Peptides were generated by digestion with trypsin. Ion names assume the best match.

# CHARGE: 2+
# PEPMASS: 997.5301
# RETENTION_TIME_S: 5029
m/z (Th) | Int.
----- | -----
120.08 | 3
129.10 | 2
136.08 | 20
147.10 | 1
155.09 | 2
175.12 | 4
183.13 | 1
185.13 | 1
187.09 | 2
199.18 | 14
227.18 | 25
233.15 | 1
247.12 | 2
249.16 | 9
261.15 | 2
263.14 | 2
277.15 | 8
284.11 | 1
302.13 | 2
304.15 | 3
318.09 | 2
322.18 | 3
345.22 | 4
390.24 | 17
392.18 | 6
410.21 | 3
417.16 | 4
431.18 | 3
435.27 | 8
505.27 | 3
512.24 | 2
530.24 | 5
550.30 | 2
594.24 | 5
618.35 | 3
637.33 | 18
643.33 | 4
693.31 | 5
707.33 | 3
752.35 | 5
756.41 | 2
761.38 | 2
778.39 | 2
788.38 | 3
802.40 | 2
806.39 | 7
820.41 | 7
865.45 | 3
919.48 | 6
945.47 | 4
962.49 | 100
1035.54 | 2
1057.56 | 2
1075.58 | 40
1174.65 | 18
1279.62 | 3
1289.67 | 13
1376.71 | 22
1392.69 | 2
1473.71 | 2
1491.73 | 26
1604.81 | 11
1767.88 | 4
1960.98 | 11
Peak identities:
175.12: y1 +R
435.27: y3 +IF
550.30: y4 +D
637.33: y5 +S
752.35: y6 +D
865.45: y7 +L
962.49: y8 +P
1075.58: y9 +L
1174.65: y10 +V
1289.67: y11 +D
1376.71: y12 +S
1491.73: y13 +D
1604.81: y14 +L
1767.88: y15 +Y
227.18: b2 +IL
390.24: b3 +Y
618.35: b5 +LD
820.41: b7 +SD
919.48: b8 +V
945.47: y8-NH3
1057.56: y9-H2O
1473.71: y13-H2O
802.40: b7-H2O
199.18: a2
249.16: internal-LY-CO
277.15: internal-LY
302.13: internal-SDV
318.09: internal-DSD
417.16: internal-DSDV
431.18: internal-LDSD
505.27: internal-LYLD
120.08: F immonium
136.08: Y immonium
Ranking: {"ILYLDSDVLPLDSDIFR": 0.99}
PTMs: none
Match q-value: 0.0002
Neutral mass: 1993.046 Da
Residues whose order the peaks leave open: I15-F16